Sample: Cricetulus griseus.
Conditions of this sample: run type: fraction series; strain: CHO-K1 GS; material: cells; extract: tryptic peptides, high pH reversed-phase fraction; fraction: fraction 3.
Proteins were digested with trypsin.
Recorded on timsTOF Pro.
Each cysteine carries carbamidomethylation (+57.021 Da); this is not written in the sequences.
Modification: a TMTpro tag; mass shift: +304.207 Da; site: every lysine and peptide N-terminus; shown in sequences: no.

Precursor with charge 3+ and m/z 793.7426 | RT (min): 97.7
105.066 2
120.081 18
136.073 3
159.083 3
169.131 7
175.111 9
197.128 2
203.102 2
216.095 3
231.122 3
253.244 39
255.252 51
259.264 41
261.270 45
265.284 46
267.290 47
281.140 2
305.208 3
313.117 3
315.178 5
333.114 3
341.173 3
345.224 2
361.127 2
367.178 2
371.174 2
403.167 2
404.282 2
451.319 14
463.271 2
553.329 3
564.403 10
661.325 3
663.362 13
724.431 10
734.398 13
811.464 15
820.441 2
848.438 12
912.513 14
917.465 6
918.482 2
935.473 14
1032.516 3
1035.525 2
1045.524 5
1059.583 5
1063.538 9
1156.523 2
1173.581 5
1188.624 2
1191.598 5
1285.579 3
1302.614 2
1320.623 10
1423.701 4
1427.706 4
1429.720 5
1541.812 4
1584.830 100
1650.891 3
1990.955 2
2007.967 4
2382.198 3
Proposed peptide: VGSDANSQQEFTSCLK
Match confidence: confident, 99%
Other contenders: -
Calculated mass: 2378.2033 Da
Intensity explained: 29%
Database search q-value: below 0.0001
Observed mass: 2378.206 Da
Matched peaks:
105.066 2 ?
120.081 18 imm F
136.073 3 ?
159.083 3 ?
169.131 7 ?
175.111 9 ?
197.128 2 ?
203.102 2 ?
216.095 3 ?
231.122 3 ?
253.244 39 ?
255.252 51 ?
259.264 41 ?
261.270 45 ?
265.284 46 ?
267.290 47 ?
281.140 2 ?
305.208 3 ?
313.117 3 ?
315.178 5 ?
333.114 3 ?
341.173 3 ?
345.224 2 ?
361.127 2 ?
367.178 2 ?
371.174 2 ?
403.167 2 ?
404.282 2 b1
451.319 14 y1
463.271 2 ?
553.329 3 ?
564.403 10 y2
661.325 3 ?
663.362 13 b4
724.431 10 y3
734.398 13 b5
811.464 15 y4
820.441 2 a6
848.438 12 b6
912.513 14 y5
917.465 6 b7-H2O
918.482 2 ?
935.473 14 b7
1032.516 3 ?
1035.525 2 ?
1045.524 5 b8-H2O
1059.583 5 y6
1063.538 9 b8
1156.523 2 ?
1173.581 5 b9-H2O
1188.624 2 y7
1191.598 5 b9
1285.579 3 ?
1302.614 2 b10-H2O
1320.623 10 b10
1423.701 4 ?
1427.706 4 y9-NH3
1429.720 5 ?
1541.812 4 ?
1584.830 100 ?
1650.891 3 ?
1990.955 2 ?
2007.967 4 ?
2382.198 3 ?